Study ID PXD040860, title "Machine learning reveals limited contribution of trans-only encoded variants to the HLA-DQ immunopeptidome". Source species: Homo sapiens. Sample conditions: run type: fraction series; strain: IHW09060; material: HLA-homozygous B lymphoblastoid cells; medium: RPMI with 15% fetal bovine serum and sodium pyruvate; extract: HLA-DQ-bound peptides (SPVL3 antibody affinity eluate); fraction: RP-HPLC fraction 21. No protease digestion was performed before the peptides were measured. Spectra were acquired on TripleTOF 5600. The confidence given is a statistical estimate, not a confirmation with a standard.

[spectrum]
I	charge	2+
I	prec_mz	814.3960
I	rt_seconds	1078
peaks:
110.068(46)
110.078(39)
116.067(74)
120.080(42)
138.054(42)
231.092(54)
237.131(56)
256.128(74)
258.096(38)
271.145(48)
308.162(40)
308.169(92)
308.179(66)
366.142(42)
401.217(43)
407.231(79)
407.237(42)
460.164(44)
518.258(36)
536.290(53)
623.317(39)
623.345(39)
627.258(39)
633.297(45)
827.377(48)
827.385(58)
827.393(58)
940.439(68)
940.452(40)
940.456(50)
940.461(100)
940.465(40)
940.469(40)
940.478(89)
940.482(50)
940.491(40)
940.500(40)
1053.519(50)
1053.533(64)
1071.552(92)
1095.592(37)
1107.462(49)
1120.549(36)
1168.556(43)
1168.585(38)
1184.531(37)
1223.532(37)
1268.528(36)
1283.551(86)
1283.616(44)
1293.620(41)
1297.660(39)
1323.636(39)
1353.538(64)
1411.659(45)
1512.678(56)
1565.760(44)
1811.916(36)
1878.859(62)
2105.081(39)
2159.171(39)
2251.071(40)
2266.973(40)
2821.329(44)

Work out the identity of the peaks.
116.067: y1 | 308.169: b3 | 407.237: b4 | 536.290: b5 | 623.317: b6 | 827.377: b8 | 940.456: b9 | 1053.533: b10 | 1168.556: b11 | 1283.616: b12 | 1411.659: b14 | 1512.678: b15 | 256.128: y3-H2O | 518.258: b5-H2O | 633.297: b12-H2O++

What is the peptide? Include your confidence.
VAHVESTCLLDDAGTP
Estimated probability: 0.99
Next best: -

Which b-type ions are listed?
b3, b4, b5, b6, b8, b9, b10, b11, b12, b14 and b15.